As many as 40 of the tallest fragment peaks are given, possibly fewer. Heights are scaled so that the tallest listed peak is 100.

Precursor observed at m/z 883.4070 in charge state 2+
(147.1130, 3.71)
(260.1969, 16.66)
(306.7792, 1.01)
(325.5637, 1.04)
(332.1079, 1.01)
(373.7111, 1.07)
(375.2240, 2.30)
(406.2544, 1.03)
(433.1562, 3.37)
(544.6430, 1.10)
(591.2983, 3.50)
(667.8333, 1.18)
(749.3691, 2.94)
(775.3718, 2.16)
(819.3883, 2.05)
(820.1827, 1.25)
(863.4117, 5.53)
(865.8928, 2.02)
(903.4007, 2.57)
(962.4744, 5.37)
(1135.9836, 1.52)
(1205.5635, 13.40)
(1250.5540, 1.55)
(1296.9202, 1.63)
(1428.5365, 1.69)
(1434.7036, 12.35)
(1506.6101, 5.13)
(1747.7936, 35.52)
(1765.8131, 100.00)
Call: ESDTKNEVNGTSEDIK
Chance of being right: 0.99
Mods: none | Elemental formula: C70H116N20O33 | Calculated mass: 1764.8014 Da | Explained intensity: 77% | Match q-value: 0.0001 | Protein's organism: Mus musculus | Stretches of unproven order: E1-S2, N6-E7, G10-T11, S12-E13
Annotation: 147.1130 y1; 260.1969 y2; 332.1079 b3; 375.2240 y3; 433.1562 b4; 591.2983 y5; 749.3691 y7; 775.3718 y14²⁺; 863.4117 y8; 903.4007 b8; 962.4744 y9; 1205.5635 y11; 1434.7036 y13; 1506.6101 b14; 1765.8131 prec

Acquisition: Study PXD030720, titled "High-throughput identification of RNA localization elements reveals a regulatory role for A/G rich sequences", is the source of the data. The sample analysed here came from Mus musculus. Recorded for this sample: material: RNA pull-down eluate from differentiated neuronal cell lysate; extract: desthiobiotinylated RNA affinity purification. Enzyme: trypsin. Instrument for these spectra: Q Exactive HF. Fragment peaks have been charge-reduced to 1+ wherever their charge could be determined.